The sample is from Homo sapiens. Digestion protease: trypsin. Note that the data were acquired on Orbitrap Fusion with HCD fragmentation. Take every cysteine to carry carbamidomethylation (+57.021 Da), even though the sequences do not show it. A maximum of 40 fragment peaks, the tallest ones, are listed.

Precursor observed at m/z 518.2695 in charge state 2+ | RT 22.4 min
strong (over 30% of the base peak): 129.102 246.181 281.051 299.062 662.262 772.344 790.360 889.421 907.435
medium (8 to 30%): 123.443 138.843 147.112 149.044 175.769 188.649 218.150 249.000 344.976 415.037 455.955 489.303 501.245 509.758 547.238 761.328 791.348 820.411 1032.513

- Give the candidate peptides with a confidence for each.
  KSESDKDVK [high, 99%]

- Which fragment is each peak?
  m/z 147.112: y1
m/z 246.181: y2
m/z 489.303: y4
m/z 820.411: y7
m/z 907.435: y8
m/z 547.238: b5
m/z 790.360: b7
m/z 889.421: b8
m/z 129.102: y1-H2O
m/z 772.344: b7-H2O
m/z 509.758: precursor-NH3^2

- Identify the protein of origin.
  Serine/arginine-rich splicing factor 11 (SRSF11, Q05519), residues 411 to 419.